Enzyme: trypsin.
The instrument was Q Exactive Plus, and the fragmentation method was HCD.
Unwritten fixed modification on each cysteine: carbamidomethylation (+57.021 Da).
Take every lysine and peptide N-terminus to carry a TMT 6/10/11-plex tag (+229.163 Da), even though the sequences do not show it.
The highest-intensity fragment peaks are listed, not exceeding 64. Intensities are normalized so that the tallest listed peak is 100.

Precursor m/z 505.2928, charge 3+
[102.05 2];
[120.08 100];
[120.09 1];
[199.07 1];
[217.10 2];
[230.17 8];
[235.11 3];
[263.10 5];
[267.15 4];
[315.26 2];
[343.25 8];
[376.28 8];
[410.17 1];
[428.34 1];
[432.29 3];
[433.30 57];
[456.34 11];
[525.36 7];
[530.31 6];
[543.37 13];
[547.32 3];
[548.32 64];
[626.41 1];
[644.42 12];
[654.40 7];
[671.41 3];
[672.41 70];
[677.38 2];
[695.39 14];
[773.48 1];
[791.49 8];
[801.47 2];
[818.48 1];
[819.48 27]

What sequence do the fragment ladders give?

Precursor at m/z 505.2928 and 3+, hence neutral mass 1512.857 Da.

Take water plus a proton (19.018) as the start and read the y series from the C-terminus:
y1 376.28: +357.26 = K(+229.16)
y2 433.30: +57.02 = G
y3 548.32: +115.02 = D
y4 695.39: +147.07 = F
Step from the final y ion to the whole peptide (MH+): 818.47 = a stretch that the mass alone does not identify

b series, N-terminal end first, starting from the mass of a proton (1.007):
b1 343.25: +342.24 = L/I with the terminal +229.16
b2 456.34: +113.09 = L/I
b3 543.37: +87.03 = S
b4 672.41: +129.04 = E
b5 819.48: +147.07 = F

The spectrum matches LLSEFFDGK, whose calculated mass is 1512.859 Da. The steps do not tell L from I, so the letters chosen there are not shown by the ladders.

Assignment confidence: 0.99
Peak annotations:
| m/z | ion |
|---|---|
| 376.28 | y1 |
| 433.30 | y2 |
| 548.32 | y3 |
| 695.39 | y4 |
| 343.25 | b1 |
| 456.34 | b2 |
| 543.37 | b3 |
| 672.41 | b4 |
| 819.48 | b5 |
| 530.31 | y3-H2O |
| 677.38 | y4-H2O |
| 525.36 | b3-H2O |
| 654.40 | b4-H2O |
| 801.47 | b5-H2O |
| 315.26 | a1 |
| 428.34 | a2 |
| 644.42 | a4 |
| 791.49 | a5 |
| 235.11 | int. FD-CO |
| 263.10 | int. FD |
| 410.17 | int. FFD |
| 102.05 | imm(E) |
| 120.08 | imm(F) |
| 230.17 | whole tag |